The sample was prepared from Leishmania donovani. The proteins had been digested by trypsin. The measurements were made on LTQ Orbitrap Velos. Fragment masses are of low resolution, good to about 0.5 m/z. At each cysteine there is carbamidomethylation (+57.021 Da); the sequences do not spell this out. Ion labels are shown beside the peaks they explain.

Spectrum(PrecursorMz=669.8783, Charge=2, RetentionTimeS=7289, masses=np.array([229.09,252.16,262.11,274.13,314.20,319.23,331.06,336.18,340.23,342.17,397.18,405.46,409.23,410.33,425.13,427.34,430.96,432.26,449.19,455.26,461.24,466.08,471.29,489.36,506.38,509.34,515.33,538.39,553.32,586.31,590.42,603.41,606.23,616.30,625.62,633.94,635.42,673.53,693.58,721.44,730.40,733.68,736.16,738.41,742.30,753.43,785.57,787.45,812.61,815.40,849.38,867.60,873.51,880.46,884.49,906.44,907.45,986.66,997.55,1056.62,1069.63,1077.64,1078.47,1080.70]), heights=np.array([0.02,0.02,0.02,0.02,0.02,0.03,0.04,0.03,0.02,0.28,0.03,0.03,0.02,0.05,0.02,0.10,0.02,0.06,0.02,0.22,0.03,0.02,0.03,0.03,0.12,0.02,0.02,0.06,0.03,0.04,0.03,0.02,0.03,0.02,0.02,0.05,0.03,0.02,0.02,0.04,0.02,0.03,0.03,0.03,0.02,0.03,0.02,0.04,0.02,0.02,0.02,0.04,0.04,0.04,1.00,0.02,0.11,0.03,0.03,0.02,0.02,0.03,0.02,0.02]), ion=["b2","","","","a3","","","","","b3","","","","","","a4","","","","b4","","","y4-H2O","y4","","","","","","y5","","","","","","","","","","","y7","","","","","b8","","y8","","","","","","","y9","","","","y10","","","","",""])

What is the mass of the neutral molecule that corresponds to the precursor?
First m/z − 1.00728, then × 2: 1337.742 Da.

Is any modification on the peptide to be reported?
No, there is none to report.

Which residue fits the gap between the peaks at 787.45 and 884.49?
Taking the difference yields 97.04, in agreement with proline (P), residue mass 97.05.

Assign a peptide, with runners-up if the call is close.
- LDILPGGSPNSLR, confident, 99%